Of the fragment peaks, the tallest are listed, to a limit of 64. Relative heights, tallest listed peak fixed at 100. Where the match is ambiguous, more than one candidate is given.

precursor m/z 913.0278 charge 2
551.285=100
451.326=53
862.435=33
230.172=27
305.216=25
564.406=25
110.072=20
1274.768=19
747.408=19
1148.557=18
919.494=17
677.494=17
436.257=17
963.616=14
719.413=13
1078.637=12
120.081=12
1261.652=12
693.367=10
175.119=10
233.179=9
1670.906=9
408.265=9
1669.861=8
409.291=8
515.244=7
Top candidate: [+304.2071]-MDPVDGTQLLK[+304.2071]
Confidence: 0.99
Alternatives: none in contention
Formula: C68[13C]14H139N15[15N]4O24S | Precursor error: +5.4 ppm | Explained intensity: 74% | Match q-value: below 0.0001 | From protein: Metabotropic glutamate receptor 4 (Grm4, Q68EF4) | Location: 438-448 | Organism: Mus musculus | Neutral mass: 1824.041 Da | Stretches of unproven order: P3-V4, G6-Q8
Peaks accounted for: 451.33 y1; 564.41 y2; 677.49 y3; 963.62 y6; 1078.64 y7; 1274.77 y9; 436.26 b1; 551.29 b2; 747.41 b4; 862.44 b5; 1148.56 b8; 1261.65 b9; 408.27 a1; 719.41 a4; 305.22 tag ion

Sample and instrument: Sample: Mus musculus. Sample details: material: medial prefrontal cortex. Peptides were generated by digestion with trypsin. Recorded on Orbitrap Fusion Lumos.